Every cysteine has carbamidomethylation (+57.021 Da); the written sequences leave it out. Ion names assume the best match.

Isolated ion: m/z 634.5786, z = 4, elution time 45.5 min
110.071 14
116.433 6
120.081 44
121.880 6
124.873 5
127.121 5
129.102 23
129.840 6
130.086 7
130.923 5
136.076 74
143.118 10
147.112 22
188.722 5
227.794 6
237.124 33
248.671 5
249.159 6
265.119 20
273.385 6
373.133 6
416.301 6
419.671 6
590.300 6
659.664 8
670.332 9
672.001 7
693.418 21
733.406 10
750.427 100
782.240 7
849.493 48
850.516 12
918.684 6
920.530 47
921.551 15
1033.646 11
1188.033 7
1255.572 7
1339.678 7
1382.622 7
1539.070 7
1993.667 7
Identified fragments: 147.112 y1 | 416.301 y3 | 750.427 y6 | 849.493 y7 | 920.530 y8 | 129.102 y1-H2O | 130.086 y1-NH3 | 733.406 y6-NH3 | 120.081 imm. F | 136.076 imm. Y
Sequence: GSKEEQRDYVFYLAVGNYRLK (fairly confident)
Modifications: none
Elemental formula: C115H175N31O34
Precursor mass error: -2.6 ppm
Share of listed intensity explained: 56%
Bonds covered: 5 of 20
Species: Homo sapiens
Measured neutral mass: 2534.285 Da

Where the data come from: The sample analysed here came from Homo sapiens. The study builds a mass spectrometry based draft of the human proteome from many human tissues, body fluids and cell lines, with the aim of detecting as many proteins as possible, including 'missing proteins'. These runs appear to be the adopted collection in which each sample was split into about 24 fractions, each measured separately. For digestion, trypsin was used. The technique used to fragment the peptides was HCD.